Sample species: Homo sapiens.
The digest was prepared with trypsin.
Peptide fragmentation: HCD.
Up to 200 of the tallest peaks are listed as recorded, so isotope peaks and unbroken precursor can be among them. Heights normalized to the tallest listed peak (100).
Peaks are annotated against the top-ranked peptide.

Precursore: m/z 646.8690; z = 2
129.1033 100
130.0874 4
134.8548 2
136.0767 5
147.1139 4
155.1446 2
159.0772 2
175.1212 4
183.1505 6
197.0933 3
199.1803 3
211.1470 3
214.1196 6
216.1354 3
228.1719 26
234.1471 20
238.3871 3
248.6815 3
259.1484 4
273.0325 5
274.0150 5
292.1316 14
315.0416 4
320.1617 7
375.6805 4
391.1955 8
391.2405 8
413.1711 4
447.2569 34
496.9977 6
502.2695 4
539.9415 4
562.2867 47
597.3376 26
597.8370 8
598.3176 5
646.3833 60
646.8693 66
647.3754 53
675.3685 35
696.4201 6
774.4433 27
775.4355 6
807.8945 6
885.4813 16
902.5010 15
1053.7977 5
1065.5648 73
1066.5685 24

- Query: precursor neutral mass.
  1291.723 Da, from (m/z − 1.00728) × 2.

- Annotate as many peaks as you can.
  147.11 y1 +K | 234.15 y2 +S | 447.26 y4 +NV | 562.29 y5 +N[Deamidated] | 675.37 y6 +I | 774.44 y7 +V | 902.50 y8 +Q | 1065.56 y9 +Y | 597.34 y10(2+) +K | 228.17 b2 +VK | 391.24 b3 +Y | 129.10 y1-18 | 130.09 y1-17 | 216.14 y2-18 | 885.48 y8-17 | 211.15 b2-17 | 502.27 b4-17 | 646.87 prec(2+) | 214.12 internal NV | 292.13 internal YQ | 136.08 immonium Y | 597.84 y10(2+) isotope | 647.38 prec(2+) isotope | 1066.57 y9 isotope

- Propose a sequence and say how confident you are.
  VKYQVIN[Deamidated]NVSK
How sure: 95%